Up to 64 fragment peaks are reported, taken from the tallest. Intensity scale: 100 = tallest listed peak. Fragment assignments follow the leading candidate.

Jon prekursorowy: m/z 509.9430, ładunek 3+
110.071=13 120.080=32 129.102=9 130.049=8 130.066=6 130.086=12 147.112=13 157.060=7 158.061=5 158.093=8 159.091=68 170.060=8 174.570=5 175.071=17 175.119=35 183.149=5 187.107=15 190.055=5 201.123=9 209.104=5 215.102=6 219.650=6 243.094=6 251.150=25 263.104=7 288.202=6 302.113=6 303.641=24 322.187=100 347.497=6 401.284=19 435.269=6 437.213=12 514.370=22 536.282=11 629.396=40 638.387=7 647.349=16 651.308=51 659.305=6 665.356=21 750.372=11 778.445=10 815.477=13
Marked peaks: y1 at 175.119, y3 at 437.213, y4 at 536.282, y5 at 651.308, y6 at 750.372, b2 at 251.150, b3 at 322.187, b4 at 435.269, b6 at 665.356, b7 at 778.445, y1-NH3 at 158.093, b6-H2O at 647.349, int(VD-CO) at 187.107, int(HA) at 209.104, int(VD) at 215.102, int(DF) at 263.104, immonium H at 110.071, immonium F at 120.080
What it could be:
- LHALTELVDVDFR: 0.99
Modified residues: none
Precursor mass error: -1.4 ppm
Share of listed intensity explained: 53%
Backbone bonds with an ion: 9 of 12
Organism: Homo sapiens
Precursor neutral mass: 1526.807 Da
Order not shown by the fragments: L1-H2, T5-E6, D11-F12

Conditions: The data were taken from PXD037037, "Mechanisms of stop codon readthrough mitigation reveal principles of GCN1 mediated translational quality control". Species listed for the study: Caenorhabditis elegans and Homo sapiens. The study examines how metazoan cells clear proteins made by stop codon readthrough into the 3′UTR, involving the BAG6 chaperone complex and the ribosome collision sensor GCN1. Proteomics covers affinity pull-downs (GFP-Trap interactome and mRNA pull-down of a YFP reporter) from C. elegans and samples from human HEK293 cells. Proteins were proteolysed with trypsin. The instrument was Q Exactive HF, and the fragmentation method was HCD.